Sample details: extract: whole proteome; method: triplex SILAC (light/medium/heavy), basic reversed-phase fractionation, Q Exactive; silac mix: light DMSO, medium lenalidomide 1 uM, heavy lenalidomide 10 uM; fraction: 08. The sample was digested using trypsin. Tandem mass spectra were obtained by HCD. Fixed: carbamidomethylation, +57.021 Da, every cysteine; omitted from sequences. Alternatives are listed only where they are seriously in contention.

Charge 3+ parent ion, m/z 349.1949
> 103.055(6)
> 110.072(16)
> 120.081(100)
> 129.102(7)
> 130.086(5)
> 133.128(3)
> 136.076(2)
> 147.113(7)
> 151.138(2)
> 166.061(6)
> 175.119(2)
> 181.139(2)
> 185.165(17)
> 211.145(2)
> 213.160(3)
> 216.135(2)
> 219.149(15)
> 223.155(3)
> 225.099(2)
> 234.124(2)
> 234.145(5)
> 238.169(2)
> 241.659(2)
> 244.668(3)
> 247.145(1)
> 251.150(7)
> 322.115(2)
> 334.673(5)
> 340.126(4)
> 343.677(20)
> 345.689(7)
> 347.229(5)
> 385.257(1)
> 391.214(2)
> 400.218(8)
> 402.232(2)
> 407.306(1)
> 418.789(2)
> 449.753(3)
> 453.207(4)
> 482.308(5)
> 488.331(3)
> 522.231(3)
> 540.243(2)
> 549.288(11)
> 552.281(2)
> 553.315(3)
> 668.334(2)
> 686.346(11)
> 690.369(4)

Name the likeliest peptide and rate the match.
FVIHSDLSK, confident, 99%

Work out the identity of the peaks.
110.072 is imm. H, 120.081 is imm. F, 129.102 is y1-H2O, 130.086 is y1-NH3, 147.113 is y1, 185.165 is int. VI-CO, 213.160 is int. VI, 216.135 is y2-H2O, 219.149 is a2, 223.155 is int. IH-CO, 225.099 is int. HS, 234.145 is y2, 247.145 is b2, 251.150 is int. IH, 322.115 is int. HSD-H2O, 334.673 is y6-H2O 2+, 340.126 is int. HSD, 343.677 is y6 2+, 347.229 is y3, 391.214 is y7-H2O 2+, 400.218 is y7 2+, 449.753 is y8 2+, 453.207 is int. IHSD, 549.288 is y5, 668.334 is y6-H2O, 686.346 is y6

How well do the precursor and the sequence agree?
theoretical_mz=349.1941; error=+2.4 ppm.

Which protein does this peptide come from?
Gamma-tubulin complex component 5 (TUBGCP5, Q96RT8), residues 72 to 80.

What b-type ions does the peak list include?
b2.